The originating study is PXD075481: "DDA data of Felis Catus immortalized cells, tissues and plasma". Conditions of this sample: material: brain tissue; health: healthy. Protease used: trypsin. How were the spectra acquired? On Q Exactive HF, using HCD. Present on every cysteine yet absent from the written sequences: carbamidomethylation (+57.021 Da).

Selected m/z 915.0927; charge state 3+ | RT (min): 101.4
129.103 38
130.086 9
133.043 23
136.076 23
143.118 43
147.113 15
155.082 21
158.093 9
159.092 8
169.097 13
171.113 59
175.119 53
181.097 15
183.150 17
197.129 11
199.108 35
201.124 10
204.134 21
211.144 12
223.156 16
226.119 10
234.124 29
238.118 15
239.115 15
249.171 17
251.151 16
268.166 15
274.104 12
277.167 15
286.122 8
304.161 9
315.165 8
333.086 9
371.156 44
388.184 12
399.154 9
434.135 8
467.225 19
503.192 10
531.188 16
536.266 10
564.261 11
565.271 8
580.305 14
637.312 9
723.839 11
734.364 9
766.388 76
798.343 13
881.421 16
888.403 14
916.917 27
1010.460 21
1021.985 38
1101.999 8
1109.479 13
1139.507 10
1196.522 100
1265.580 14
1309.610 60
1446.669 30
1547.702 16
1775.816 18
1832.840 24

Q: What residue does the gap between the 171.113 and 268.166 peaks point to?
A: The residue mass of proline (P) is 97.053, which matches the gap of 97.053.

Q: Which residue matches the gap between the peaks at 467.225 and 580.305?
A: The step is 113.080; leucine or isoleucine (L/I) has residue mass 113.084 and matches it.

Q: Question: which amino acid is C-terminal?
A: It is arginine (R).

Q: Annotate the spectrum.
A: 175.119 y_1 +R | 304.161 y_2 +E | 467.225 y_3 +Y | 580.305 y_4 +L | 766.388 y_5 +W | 881.421 y_6 +D | 1010.460 y_7 +E | 1139.507 y_8 +E | 1309.610 y_10 +LG | 1446.669 y_11 +H | 723.839 y_11^2 | 1547.702 y_12 +T | 1775.816 y_14 +PM | 888.403 y_14^2 | 1832.840 y_15 +G | 916.917 y_15^2 | 1021.985 y_17^2 +PL | 1101.999 y_18^2 +C | 171.113 b_2 +GL | 268.166 b_3 +P | 798.343 b_8 | 158.093 y_1-17 | 143.118 a_2 | 155.082 int GP | 181.097 int PT-18 | 183.150 int LP-28 | 199.108 int PT | 211.144 int LP | 223.156 int HL-28 | 239.115 int TH | 251.151 int HL | 274.104 int TGD | 286.122 int GPM | 333.086 int GDC | 371.156 int PTGD | 434.135 int TGDC | 531.188 int PTGDC | 637.312 int PMTHLG | 133.043 imm. C(cam) | 136.076 imm. Y | 159.092 imm. W

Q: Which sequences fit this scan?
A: GLPTGDCPLGPMTHLGEEDWLYER (firm)

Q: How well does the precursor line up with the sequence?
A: Compared with the calculated m/z (915.0879), the error amounts to +5.3 ppm.

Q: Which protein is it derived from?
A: pyridoxal 5'-phosphate synthase (PNPO, A0ABI8AJ43), residues 234 to 257.

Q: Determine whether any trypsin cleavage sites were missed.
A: No missed sites.

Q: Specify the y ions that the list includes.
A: y1, y2, y3, y4, y5, y6, y7, y8, y10, y11, y12, y14, y15, y17 and y18.